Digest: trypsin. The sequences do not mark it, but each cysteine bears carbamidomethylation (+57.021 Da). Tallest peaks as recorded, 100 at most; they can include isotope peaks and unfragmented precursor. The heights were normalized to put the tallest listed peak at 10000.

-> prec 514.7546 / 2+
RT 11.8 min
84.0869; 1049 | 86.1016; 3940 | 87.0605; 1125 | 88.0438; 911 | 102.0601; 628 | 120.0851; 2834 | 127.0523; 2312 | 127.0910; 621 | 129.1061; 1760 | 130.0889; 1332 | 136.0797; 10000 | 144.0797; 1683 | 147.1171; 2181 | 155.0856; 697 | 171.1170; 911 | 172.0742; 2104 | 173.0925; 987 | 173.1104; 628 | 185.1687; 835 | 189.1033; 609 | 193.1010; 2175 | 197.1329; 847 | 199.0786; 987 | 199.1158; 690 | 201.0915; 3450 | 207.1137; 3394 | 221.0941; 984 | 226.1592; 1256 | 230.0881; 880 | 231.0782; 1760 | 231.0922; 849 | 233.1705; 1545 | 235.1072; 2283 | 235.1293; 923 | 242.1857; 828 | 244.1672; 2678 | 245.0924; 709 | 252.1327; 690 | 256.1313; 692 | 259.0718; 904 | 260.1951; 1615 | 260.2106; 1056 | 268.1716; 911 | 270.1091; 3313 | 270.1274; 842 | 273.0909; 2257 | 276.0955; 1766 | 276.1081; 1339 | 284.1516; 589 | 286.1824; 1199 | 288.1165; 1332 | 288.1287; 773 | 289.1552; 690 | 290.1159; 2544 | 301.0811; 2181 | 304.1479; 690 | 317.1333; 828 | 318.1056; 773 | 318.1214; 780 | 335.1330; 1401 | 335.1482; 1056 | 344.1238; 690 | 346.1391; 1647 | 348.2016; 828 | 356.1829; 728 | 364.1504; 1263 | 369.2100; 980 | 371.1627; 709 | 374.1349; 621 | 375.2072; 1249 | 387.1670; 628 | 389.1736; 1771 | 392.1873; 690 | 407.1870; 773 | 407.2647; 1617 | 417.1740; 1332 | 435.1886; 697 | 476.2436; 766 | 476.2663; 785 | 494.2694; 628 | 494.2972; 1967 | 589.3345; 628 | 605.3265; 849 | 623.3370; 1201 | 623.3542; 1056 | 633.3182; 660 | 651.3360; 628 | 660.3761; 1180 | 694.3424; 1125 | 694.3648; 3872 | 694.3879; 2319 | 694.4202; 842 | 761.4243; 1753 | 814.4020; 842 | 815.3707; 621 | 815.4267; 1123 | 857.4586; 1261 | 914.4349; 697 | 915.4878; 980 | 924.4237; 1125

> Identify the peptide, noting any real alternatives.
NGYAESFLK
How sure: almost certain, 99%

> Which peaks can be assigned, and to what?
147.1171 [y1], 260.1951 [y2], 407.2647 [y3], 494.2972 [y4], 623.3370 [y5], 694.3879 [y6], 857.4586 [y7], 914.4349 [y8], 172.0742 [b2], 335.1330 [b3], 130.0889 [y1-NH3], 242.1857 [y2-H2O], 605.3265 [y5-H2O], 317.1333 [b3-H2O], 318.1056 [b3-NH3], 144.0797 [a2]
Another precursor seems to contribute: IGPTALTMPK [z=2] - 244.1672 [y2], 369.2100 [b4], 375.2072 [y3], 589.3345 [y5], 660.3761 [y6], 761.4243 [y7], 915.4878 [y9]